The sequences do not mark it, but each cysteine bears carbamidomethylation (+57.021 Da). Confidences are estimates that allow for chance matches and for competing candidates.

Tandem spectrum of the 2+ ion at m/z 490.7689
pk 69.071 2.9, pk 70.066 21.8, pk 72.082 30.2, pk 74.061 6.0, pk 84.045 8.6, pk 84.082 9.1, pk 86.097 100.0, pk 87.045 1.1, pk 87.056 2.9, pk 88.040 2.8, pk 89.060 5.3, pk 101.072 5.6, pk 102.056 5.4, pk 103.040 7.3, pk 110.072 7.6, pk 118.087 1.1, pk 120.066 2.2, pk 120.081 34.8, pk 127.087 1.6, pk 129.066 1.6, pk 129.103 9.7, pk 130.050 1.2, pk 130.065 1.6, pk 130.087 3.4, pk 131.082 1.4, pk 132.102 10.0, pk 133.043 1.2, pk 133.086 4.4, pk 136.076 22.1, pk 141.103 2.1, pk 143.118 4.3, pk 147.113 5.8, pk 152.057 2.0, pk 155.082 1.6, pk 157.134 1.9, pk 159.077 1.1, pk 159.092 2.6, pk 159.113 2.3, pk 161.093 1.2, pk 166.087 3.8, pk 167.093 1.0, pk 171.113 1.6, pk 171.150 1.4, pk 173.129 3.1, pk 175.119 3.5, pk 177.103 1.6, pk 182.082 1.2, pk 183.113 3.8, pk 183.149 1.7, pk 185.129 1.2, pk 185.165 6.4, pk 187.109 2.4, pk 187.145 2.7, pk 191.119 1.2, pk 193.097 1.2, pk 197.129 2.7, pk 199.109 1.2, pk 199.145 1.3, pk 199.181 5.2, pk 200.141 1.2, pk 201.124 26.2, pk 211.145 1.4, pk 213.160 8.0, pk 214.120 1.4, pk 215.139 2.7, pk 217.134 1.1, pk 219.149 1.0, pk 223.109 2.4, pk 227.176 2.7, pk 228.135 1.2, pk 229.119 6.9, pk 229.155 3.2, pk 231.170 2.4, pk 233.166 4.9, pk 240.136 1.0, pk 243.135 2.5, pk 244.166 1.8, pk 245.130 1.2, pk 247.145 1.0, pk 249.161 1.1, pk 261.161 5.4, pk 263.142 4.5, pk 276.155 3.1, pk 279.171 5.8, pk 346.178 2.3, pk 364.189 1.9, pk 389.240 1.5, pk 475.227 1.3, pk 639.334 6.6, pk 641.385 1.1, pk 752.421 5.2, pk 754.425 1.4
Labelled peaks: {"147.113": "y(1)+", "276.155": "y(2)+", "389.240": "y(3)+", "639.334": "y(5)+", "752.421": "y(6)+", "229.119": "b(2)+", "129.103": "y(1)-H2O+", "130.087": "y(1)-NH3+", "88.040": "a(1)+", "201.124": "a(2)+", "346.178": "internal ISY-H2O", "364.189": "internal ISY", "84.045": "imm. E-H2O", "84.082": "imm. K-NH3", "86.097": "imm. L/I", "102.056": "imm. E", "136.076": "imm. Y"}
Proposed peptide: DLISYLEK, 0.50; DILSYLEK, 0.50
Measured neutral mass: 979.523 Da

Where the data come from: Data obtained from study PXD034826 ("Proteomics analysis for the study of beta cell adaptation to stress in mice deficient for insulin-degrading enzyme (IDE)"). The sample analysed here came from Mus musculus. The proteins had been digested by trypsin. Spectrometer: timsTOF. Fragments with a clear isotope pattern were recalculated as singly charged ions.